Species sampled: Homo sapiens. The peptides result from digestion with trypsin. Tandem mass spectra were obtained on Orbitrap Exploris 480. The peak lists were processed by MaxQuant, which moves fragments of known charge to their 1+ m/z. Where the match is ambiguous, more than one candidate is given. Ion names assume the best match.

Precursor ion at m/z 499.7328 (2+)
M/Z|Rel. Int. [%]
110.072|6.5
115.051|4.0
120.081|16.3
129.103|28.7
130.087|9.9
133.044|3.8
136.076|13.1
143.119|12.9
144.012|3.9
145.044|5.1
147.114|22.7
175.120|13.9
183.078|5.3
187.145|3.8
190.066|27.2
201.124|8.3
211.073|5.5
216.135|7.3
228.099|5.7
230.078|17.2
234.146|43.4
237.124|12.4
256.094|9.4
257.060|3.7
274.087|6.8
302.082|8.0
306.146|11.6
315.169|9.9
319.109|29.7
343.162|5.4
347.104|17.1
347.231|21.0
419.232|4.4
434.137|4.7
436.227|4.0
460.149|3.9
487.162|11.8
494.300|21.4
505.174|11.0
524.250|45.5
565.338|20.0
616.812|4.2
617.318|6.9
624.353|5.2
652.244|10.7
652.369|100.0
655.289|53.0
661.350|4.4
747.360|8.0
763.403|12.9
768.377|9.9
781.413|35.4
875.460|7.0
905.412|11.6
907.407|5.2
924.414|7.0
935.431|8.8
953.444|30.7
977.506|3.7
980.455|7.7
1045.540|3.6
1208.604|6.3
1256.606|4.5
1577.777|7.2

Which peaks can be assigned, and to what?
652.369 = y6, 234.146 = y2, 781.413 = y7, 319.109 = a2, 129.103 = y1-H2O, 190.066 = a1, 147.114 = y1, 494.300 = y4, 347.231 = y3, 565.338 = y5, 347.104 = b2, 120.081 = Imm-F, 763.403 = y7-H2O, 487.162 = b4-H2O, 306.146 = internal SAF, 505.174 = b4, 652.244 = b5, 130.087 = y1-NH3, 201.124 = internal LS, 216.135 = y2-H2O, 434.137 = b3, 419.232 = internal SAFL, 133.044 = Imm-C(cam)

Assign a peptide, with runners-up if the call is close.
(+57.02)-C(+57.02)ESAFLSK (90%)

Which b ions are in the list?
b2, b3, b4 and b5.

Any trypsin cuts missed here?
The peptide contains none.